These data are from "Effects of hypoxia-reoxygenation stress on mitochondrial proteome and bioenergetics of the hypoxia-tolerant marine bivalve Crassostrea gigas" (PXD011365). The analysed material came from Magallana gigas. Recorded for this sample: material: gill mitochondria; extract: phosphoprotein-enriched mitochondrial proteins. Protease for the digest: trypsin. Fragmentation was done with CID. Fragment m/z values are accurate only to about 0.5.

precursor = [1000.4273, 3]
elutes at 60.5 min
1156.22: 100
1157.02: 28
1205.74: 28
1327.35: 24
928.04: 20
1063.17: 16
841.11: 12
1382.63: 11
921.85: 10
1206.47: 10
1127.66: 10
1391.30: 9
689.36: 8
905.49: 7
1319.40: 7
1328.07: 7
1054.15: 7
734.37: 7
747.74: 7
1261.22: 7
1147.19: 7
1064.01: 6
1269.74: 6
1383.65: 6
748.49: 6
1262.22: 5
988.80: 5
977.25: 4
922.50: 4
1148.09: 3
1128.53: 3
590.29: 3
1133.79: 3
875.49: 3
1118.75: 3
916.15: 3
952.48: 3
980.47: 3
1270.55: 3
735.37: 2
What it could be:
  AFQDQVGEEGEEGEGSRDETDSGNIESK	0.99
PTMs: none
Chemical formula: C119H183N35O56
Calculated monoisotopic mass: 2998.2548 Da
Cleavages seen: 10 of 27
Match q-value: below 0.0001
Protein: SH3 domain-containing protein (A0A8W8I9T0)
Location: 1336-1363
Taxon: Magallana gigas
Annotation:
- 1156.22: y22++
- 1205.74: y23++ or b23++
- 1327.35: y25++
- 928.04: y26+++
- 1063.17: y20++
- 841.11: y16++
- 921.85: y26-H2O+++
- 1127.66: y21++
- 1391.30: y26++
- 689.36: b6
- 905.49: y17++
- 734.37: y7
- 747.74: y14++
- 1269.74: y24++
- 875.49: b8
- 735.37: y7 isotope